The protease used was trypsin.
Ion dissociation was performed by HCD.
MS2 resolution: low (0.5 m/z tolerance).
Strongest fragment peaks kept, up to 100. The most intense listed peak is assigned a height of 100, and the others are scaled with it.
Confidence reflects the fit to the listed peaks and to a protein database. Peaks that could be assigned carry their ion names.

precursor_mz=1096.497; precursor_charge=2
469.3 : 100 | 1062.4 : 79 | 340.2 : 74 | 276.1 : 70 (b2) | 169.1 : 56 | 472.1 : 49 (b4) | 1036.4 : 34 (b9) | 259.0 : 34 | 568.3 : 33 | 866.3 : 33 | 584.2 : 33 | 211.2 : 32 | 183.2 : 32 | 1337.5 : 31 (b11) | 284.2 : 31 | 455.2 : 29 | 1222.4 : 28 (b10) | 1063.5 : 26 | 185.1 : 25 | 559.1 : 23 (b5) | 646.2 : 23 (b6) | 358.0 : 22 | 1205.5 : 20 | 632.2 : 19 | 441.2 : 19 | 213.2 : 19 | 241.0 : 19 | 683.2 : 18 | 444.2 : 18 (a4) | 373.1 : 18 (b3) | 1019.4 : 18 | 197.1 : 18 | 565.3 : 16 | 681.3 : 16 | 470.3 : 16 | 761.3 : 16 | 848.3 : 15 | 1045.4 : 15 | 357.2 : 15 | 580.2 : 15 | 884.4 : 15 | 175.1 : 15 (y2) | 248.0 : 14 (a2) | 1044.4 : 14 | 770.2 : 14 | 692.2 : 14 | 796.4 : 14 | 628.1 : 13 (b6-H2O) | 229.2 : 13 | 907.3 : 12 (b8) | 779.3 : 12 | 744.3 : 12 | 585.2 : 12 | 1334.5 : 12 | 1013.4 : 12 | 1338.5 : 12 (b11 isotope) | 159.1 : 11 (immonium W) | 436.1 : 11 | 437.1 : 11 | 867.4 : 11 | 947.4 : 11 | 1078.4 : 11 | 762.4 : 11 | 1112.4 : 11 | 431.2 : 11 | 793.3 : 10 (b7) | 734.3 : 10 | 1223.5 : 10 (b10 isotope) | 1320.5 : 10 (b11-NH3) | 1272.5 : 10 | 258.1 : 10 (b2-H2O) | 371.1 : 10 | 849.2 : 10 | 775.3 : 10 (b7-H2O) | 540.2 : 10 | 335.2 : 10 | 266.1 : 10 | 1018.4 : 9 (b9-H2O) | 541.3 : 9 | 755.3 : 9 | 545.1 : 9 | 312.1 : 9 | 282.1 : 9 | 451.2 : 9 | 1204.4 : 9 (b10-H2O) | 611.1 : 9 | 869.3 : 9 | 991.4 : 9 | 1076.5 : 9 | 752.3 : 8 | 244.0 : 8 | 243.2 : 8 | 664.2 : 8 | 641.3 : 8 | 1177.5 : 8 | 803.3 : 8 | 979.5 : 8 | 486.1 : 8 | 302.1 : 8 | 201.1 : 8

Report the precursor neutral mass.
Subtract 1.00728 from the m/z and multiply the result by 2: 2190.979 Da.

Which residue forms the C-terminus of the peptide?
Glycine [G].

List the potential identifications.
DC[Carbamidomethyl]PVSSFNEWDPLEEVIVG
Confidence: 99%